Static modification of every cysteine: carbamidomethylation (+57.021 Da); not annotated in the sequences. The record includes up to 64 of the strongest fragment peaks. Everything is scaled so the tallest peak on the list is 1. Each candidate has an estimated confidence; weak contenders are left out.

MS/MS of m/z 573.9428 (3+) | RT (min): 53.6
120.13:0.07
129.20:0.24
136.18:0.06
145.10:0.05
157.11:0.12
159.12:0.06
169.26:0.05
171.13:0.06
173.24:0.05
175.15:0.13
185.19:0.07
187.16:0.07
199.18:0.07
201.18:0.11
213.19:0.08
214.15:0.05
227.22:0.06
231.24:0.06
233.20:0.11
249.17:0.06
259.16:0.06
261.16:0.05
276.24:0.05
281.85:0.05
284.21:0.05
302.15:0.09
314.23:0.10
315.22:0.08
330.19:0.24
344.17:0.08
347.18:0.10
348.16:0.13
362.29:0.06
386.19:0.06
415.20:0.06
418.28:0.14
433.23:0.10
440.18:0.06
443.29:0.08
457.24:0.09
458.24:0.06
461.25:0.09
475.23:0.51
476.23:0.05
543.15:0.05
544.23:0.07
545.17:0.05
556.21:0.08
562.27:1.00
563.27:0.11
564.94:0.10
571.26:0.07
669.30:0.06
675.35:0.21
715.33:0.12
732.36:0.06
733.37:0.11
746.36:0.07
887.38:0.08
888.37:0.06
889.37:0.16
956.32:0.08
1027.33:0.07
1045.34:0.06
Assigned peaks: b2 157.11; y1 175.15; y2-NH3 259.16; y2 276.24; y3-NH3 330.19; y3 347.18; y4 418.28; b5-H2O 440.18; y5-H2O 457.24; y5 475.23; y5 M+1 476.23; y6-H2O 544.23; y6 562.27; y6 M+1 563.27; b6 571.26; y7 675.35; y8 746.36; b10 887.38; b10 M+1 888.37; b11-H2O 956.32; b12 1045.34
Match: GVGEDISDGGSAISGAATR (confidence 99%)
Chemical formula: C68H114N22O30; Calculated monoisotopic mass: 1718.8071 Da; Order not shown by the fragments: G1-V2, G3-I6, S7-G10

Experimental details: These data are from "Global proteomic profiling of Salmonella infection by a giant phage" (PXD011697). This sample is of Salmonella phage SPN3US origin. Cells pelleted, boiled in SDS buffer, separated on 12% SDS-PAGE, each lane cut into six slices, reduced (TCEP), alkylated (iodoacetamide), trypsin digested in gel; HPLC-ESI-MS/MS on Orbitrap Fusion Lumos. The sample: material: cells; medium: M9CA medium with glucose. enzyme=trypsin. Data were collected on Orbitrap Fusion Lumos. Fragment masses are of low resolution, good to about 0.5 m/z.